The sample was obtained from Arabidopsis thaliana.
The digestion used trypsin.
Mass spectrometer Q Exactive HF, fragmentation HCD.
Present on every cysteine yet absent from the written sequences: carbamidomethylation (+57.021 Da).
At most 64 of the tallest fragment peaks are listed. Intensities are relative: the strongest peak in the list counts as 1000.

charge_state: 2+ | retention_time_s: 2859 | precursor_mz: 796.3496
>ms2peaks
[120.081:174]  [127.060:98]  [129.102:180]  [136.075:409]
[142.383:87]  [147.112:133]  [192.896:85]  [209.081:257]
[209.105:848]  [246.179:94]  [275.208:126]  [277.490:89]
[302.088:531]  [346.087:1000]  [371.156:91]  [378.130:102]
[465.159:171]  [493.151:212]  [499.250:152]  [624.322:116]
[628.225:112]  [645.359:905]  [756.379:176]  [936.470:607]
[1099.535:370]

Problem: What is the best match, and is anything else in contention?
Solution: DDDFYYQPASDKK (0.99)

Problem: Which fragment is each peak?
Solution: imm. F at 120.081; y(1)-18 at 129.102; imm. Y at 136.075; y(1) at 147.112; y(2) at 275.208; b(3) at 346.087; PASD internal at 371.156; DDF internal at 378.130; a(4) at 465.159; b(4) at 493.151; PASDK internal at 499.250; y(6) at 645.359; y(7)-17 at 756.379; y(8) at 936.470; y(9) at 1099.535

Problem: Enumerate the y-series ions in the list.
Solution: y1, y2, y6, y8 and y9.

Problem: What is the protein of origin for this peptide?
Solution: ADP-ribosylation factor GTPase-activating protein AGD7 (AGD7, O80925), residues 426 to 438 (other genes whose proteins hold it: 1).

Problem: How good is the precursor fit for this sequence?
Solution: Taking 796.3492 as the calculated m/z, the error equals +0.5 ppm.